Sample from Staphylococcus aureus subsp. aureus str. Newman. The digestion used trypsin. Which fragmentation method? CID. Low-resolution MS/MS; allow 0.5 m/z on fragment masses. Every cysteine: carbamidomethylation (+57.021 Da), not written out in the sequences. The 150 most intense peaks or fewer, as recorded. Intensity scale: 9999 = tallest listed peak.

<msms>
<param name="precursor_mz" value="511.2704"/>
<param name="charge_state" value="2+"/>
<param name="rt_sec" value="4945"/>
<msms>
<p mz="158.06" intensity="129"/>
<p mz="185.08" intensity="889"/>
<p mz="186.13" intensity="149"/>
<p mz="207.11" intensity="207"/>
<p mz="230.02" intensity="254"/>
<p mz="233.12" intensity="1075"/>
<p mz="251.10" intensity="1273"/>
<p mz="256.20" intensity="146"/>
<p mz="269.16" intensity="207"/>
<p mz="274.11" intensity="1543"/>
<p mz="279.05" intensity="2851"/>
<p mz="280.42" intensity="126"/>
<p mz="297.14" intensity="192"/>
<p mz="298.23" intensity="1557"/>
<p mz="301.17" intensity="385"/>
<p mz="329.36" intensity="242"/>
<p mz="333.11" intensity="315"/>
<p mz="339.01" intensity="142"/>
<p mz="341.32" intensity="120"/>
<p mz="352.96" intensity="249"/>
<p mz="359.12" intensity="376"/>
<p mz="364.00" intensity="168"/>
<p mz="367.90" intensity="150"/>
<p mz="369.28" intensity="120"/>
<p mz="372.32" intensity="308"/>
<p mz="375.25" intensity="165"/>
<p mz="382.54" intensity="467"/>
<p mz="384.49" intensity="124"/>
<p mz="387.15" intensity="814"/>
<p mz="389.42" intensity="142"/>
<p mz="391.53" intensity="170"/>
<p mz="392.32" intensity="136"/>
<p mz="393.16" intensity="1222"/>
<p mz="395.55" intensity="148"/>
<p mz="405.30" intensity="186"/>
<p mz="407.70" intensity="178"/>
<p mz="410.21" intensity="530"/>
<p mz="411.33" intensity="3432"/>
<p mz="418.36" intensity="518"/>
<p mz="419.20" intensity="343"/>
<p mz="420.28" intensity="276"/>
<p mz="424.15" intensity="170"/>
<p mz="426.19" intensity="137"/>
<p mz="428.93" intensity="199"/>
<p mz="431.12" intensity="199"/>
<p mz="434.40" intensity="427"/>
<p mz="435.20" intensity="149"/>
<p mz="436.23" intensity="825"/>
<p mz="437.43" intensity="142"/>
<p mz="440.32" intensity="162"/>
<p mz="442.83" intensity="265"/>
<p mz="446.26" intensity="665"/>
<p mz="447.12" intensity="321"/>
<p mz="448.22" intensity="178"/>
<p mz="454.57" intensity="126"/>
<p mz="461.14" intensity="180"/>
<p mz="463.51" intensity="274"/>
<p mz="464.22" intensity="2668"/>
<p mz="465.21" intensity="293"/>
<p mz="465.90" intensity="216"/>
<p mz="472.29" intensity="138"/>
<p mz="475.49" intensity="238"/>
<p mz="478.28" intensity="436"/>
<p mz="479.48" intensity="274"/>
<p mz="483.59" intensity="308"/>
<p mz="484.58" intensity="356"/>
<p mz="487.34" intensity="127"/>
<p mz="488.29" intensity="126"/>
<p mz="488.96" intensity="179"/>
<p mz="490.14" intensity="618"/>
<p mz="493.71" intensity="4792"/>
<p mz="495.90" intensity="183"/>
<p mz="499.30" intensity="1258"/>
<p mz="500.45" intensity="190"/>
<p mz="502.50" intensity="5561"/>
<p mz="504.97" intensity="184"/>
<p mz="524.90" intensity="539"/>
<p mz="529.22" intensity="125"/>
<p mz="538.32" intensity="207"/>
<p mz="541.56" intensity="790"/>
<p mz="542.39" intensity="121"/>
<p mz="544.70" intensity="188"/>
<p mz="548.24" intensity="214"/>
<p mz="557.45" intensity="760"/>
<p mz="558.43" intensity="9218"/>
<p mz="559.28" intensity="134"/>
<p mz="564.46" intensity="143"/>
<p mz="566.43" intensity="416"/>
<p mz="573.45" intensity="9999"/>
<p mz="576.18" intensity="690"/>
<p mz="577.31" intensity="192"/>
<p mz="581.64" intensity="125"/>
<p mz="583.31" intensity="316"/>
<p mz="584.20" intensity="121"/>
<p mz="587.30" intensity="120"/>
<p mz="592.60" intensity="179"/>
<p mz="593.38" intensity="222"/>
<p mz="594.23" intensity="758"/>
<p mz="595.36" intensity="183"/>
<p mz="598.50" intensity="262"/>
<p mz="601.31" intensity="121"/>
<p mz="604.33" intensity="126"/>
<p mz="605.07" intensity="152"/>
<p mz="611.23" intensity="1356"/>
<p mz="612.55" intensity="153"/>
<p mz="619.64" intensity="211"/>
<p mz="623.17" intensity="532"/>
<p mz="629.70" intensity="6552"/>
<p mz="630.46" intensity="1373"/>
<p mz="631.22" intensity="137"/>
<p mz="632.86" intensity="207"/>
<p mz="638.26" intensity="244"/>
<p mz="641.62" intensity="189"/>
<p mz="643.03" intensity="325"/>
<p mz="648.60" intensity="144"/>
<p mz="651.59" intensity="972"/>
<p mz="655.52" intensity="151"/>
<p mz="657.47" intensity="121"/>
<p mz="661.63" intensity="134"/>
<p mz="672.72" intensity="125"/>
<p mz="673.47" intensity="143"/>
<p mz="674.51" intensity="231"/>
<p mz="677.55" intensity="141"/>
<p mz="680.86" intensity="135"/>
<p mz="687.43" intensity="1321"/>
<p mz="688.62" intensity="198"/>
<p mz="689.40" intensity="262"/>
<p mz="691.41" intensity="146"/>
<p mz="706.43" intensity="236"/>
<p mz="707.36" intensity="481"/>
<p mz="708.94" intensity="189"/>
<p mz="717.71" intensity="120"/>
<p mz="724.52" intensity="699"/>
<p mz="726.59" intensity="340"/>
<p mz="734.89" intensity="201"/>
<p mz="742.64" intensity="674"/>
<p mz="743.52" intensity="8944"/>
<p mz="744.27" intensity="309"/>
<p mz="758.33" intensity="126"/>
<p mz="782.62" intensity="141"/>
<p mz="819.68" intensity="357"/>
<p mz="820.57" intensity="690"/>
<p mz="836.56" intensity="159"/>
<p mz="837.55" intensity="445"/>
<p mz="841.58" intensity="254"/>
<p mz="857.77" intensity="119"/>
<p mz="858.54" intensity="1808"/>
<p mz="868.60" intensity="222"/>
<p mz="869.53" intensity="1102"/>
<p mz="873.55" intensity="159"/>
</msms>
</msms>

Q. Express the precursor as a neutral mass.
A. Applying (m/z − 1.00728) × 2 yields 1020.526 Da.

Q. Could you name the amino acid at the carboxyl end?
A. R = arginine.

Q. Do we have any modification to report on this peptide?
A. Yes: a heavy SILAC label on R8.

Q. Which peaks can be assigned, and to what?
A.
y(1)	185.08
y(2)	298.23
y(3)	411.33
y(4)	558.43
y(6)	743.52
y(7)	858.54
b(2)	279.05
b(3)	393.16
b(4)	464.22
b(5)	611.23
b(7)	837.55
b(4)-H2O	446.26
b(5)-NH3	594.23
b(6)-H2O	706.43
b(6)-NH3	707.36
a(2)	251.10
a(4)	436.23
a(5)	583.31
p-H2O++	502.50
b(4) isotope	465.21
y(4) isotope	559.28
b(5)-NH3 isotope	595.36

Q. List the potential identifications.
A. YDNAFLLR[Label:13C(6)15N(4)]
Conf.: 0.99

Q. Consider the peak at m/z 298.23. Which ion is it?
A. The identity of the m/z 298.23 peak is y(2): the last 2 residues (LR), charge 1+.

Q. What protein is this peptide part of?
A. Histidinol-phosphate aminotransferase (hisC, A6QF32), residues 210 to 217.

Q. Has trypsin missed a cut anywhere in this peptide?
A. None.